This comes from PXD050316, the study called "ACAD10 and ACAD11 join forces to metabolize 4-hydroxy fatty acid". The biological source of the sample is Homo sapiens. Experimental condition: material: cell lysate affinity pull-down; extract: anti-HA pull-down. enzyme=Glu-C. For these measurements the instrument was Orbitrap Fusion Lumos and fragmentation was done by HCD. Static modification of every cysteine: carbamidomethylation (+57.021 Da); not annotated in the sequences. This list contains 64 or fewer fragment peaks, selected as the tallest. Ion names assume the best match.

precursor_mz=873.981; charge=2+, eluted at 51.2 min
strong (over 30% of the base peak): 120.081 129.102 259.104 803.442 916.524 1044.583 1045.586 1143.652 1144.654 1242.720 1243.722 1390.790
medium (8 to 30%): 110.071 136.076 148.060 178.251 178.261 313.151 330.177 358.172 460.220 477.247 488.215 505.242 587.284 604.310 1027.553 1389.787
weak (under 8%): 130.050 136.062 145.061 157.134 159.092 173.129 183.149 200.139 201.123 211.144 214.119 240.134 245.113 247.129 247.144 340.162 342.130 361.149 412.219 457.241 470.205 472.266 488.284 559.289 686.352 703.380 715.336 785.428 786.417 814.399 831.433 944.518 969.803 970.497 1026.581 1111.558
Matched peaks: [(148.060, "y1 +E"), (488.284, "y4 +RAL"), (803.442, "y7 +PAF"), (916.524, "y8 +L"), (1044.583, "y9 +Q"), (1143.652, "y10 +V"), (1242.720, "y11 +V"), (1389.787, "y12 +F"), (145.061, "b2 +SG"), (259.104, "b3 +N"), (358.172, "b4 +V"), (505.242, "b5 +F"), (604.310, "b6 +V"), (703.380, "b7 +V"), (831.433, "b8 +Q"), (944.518, "b9 +L"), (130.050, "y1-H2O"), (785.428, "y7-H2O"), (786.417, "y7-NH3"), (1026.581, "y9-H2O"), (1027.553, "y9-NH3"), (340.162, "b4-H2O"), (488.215, "b5-NH3"), (587.284, "b6-NH3"), (686.352, "b7-NH3"), (330.177, "a4"), (477.247, "a5"), (183.149, "int. LP-CO"), (211.144, "int. LP"), (214.119, "int. NV"), (247.144, "int. VF"), (472.266, "int. PAFR"), (120.081, "imm(F)"), (1045.586, "y9 13C"), (1144.654, "y10 13C"), (1243.722, "y11 13C")]
Proposed peptides:
  SGNVFVVQLPAFRALE	99%
PTMs: none; Calculated monoisotopic mass: 1745.9465 Da; Explained intensity: 72%; Backbone bonds with an ion: 10 of 15; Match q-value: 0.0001; Protein match: LLGL scribble cell polarity complex component 2 (LLGL2, Q6P1M3); Order not shown by the fragments: S1-G2, P10-F12, R13-L15